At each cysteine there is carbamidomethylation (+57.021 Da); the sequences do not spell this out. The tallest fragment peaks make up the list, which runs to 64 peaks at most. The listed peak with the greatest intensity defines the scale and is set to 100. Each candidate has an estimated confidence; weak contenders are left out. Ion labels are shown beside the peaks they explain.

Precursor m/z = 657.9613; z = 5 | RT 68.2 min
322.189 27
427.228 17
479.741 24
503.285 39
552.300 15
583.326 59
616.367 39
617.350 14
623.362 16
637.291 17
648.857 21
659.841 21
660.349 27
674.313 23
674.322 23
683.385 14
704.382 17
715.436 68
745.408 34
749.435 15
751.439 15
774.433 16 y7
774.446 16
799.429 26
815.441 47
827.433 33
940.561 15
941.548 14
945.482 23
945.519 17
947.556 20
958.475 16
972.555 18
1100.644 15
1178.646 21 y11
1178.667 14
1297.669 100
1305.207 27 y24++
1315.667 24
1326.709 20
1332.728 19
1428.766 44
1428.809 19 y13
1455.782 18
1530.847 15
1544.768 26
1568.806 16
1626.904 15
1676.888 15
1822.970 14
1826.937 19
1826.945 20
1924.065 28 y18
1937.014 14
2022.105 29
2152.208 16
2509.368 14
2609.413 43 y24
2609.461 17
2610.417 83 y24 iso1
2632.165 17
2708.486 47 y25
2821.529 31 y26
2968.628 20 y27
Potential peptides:
1) GLM(ox)FLVTEDLKVAVSTHHIPVAHIAENISK (confidence 90%)
Modified residues: oxidation on M3; Precursor error: +3.3 ppm; Matched intensity: 21%; Order not fixed by the main ion series: G1-M3, T7-V12, A13-H17, H18-I19, P20-H23, I24-K30
Probably co-isolated: VACETLVTTGQVVLAGEVK, charge 3, m/z 658.69; its peaks: y5 503.29, y6 616.37, b6 674.32, y7 715.44

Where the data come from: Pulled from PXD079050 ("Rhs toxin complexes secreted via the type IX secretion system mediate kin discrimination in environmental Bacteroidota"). The sample was sourced from Chryseobacterium nematophagum. Sample details: material: culture supernatant (secreted proteins); time: overnight culture; extract: TCA precipitation. The peptides come from proteins digested with trypsin. These spectra were measured on timsTOF HT.